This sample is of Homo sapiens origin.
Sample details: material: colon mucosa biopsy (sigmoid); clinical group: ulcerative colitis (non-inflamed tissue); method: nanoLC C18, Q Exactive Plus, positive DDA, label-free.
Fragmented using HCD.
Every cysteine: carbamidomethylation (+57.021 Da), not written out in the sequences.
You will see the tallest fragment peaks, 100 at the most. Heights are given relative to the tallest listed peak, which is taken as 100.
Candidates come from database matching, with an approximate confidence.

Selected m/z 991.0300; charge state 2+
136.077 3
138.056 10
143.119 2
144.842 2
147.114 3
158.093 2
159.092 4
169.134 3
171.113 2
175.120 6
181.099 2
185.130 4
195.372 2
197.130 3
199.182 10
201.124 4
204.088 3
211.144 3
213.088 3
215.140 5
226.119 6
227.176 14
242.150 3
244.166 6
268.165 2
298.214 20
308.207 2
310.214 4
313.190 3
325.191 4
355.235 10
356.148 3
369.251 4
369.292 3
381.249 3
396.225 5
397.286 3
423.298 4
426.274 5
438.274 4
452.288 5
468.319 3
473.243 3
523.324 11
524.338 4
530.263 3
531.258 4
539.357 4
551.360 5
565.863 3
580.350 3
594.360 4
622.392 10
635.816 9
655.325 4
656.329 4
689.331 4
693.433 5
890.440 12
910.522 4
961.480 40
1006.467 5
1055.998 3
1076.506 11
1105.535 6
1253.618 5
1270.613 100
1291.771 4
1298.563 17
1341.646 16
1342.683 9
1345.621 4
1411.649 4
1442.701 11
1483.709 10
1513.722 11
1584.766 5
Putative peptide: LLAVAATAPPDAPNREEVF
Reliability: secure
Modifications: none; Formula: C89H141N23O28; Mass error: +7.0 ppm; Share of listed intensity explained: 57%; Cleavages seen: 10 of 18; From protein: Vinculin (VCL, P18206); Protein positions: 608-626; Measured neutral mass: 1980.045 Da; Residues whose order the peaks leave open: P13-F19
Annotated peaks: 890.440 y7 | 961.480 y8 | 1076.506 y9 | 1270.613 y11 | 635.816 y11(2+) | 1341.646 y12 | 1442.701 y13 | 1513.722 y14 | 1584.766 y15 | 227.176 b2 | 298.214 b3 | 397.286 b4 | 468.319 b5 | 539.357 b6 | 622.392 b7-H2O | 693.433 b8-H2O | 199.182 a2 | 143.119 internal-AV-CO | 171.113 internal-AV | 185.130 internal-LA | 213.088 internal-PD | 242.150 internal-AVA | 313.190 internal-AVAA | 355.235 internal-LAVA